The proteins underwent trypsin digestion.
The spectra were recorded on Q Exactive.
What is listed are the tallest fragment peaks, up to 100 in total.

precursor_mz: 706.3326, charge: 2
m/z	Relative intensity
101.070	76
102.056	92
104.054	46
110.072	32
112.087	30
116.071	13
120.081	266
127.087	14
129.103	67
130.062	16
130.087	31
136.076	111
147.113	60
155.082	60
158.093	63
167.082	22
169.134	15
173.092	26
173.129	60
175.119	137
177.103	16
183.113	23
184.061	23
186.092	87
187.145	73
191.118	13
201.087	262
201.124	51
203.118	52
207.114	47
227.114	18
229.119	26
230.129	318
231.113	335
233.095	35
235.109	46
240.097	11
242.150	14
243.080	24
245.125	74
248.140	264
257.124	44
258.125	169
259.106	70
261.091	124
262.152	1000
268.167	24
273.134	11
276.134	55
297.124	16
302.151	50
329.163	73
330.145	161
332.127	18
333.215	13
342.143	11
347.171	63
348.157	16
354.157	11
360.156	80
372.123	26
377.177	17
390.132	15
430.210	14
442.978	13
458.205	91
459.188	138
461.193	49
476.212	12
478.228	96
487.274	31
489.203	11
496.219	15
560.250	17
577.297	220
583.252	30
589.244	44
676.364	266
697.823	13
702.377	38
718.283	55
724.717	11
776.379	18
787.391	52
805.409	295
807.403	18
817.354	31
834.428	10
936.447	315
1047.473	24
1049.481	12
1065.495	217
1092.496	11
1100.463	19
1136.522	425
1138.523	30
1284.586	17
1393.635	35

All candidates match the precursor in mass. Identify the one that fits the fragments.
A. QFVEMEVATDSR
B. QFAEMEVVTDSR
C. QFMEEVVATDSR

B, i.e. QFAEMEVVTDSR.

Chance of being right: 0.99
Peak assignments: 101.070 -> a1, 102.056 -> Imm-E, 104.054 -> Imm-M, 112.087 -> Imm-R-NH3, 120.081 -> Imm-F, 158.093 -> y1-NH3, 173.092 -> int(AE-CO), 173.129 -> int(VT-CO), 175.119 -> y1, 183.113 -> int(VT-H2O), 201.087 -> int(AE), 201.124 -> int(VT), 229.119 -> int(EV), 233.095 -> int(EM-CO), 243.080 -> int(EM-H2O), 245.125 -> y2-NH3, 248.140 -> a2, 258.125 -> b2-H2O, 259.106 -> b2-NH3, 261.091 -> int(EM), 262.152 -> y2, 276.134 -> b2, 329.163 -> b3-H2O, 330.145 -> b3-NH3, 332.127 -> int(AEM), 347.171 -> b3, 348.157 -> int(FAE), 360.156 -> y3-NH3, 372.123 -> int(EME-H2O), 377.177 -> y3, 390.132 -> int(EME), 458.205 -> b4-H2O, 459.188 -> b4-NH3, 461.193 -> y4-NH3, 476.212 -> b4, 478.228 -> y4, 489.203 -> int(EMEV), 560.250 -> y10-NH3++, 577.297 -> y5, 589.244 -> b5-H2O, 676.364 -> y6, 697.823 -> precursor-NH3++, 718.283 -> b6-H2O, 787.391 -> y7-H2O, 805.409 -> y7, 817.354 -> b7-H2O, 936.447 -> y8, 1047.473 -> y9-H2O, 1065.495 -> y9, 1136.522 -> y10